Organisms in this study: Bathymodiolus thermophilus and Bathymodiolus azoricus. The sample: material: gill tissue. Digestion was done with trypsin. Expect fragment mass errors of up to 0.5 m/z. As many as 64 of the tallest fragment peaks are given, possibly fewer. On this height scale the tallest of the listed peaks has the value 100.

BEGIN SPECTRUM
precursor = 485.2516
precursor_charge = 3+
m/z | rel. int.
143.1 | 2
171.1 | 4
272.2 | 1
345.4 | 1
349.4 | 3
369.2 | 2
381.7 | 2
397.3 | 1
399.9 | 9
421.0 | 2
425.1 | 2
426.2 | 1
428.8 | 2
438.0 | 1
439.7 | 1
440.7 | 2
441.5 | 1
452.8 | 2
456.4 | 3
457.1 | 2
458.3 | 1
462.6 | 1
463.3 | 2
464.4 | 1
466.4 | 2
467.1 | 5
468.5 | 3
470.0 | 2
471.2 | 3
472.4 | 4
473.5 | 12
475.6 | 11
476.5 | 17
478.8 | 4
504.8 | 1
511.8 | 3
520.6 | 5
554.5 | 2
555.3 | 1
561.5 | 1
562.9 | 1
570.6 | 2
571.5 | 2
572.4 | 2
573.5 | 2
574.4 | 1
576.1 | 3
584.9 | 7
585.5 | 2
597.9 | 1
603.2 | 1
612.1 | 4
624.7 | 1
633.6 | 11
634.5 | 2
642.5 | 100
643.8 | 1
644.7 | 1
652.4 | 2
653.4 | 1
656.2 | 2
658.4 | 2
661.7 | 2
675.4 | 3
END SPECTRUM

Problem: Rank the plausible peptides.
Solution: GLDEQLTSHQLGR
Estimated probability: 99%

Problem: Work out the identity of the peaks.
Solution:
143.1	a2
171.1	b2
349.4	y6++
399.9	y7++
473.5	y4
584.9	y10++
612.1	b11++
633.6	y11-H2O++
642.5	y11++

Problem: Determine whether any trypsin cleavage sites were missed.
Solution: Zero.

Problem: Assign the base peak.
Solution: The ion y11++ gives the peak at m/z 642.5; it corresponds to the last 11 residues (DEQLTSHQLGR), charge 2+.

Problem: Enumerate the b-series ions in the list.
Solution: b2 and b11.